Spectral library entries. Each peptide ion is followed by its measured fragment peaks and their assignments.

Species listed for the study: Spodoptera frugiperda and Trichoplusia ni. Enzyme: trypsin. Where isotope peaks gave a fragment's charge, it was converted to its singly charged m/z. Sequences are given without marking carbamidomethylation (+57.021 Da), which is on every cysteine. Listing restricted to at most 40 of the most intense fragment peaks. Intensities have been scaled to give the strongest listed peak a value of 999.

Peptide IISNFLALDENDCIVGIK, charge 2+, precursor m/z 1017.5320
120.081=286 "imm F"
129.102=162 "y1-H2O"
130.086=170 "y1-NH3"
147.113=410 "y1"
199.181=915 "a2"
201.124=146 "internal-IS"
202.082=723 "internal-SN"
227.175=570 "b2"
234.124=146 "internal-NF-CO"
261.160=208 "internal-FL"
262.119=188 "internal-NF"
301.228=136
314.207=129 "b3"
315.167=179 "internal-ISN"
317.218=622 "y3"
329.222=135
349.151=999 "internal-SNF"
375.204=258 "internal-NFL"
416.287=626 "y4"
417.213=298
434.240=206
444.224=156
445.209=225
462.235=612 "internal-ISNF"
516.246=234
529.374=151 "y5"
530.299=300
533.272=227
547.325=171 "a5"
558.294=161 "b5-NH3"
575.319=383 "b5"
629.331=180
646.356=159
689.402=391 "y6"
918.471=212 "y8"
1047.514=300 "y9"
1162.542=616 "y10"
1275.625=574 "y11"
1346.663=701 "y12"
1459.744=372 "y13"
Match probability: 0.99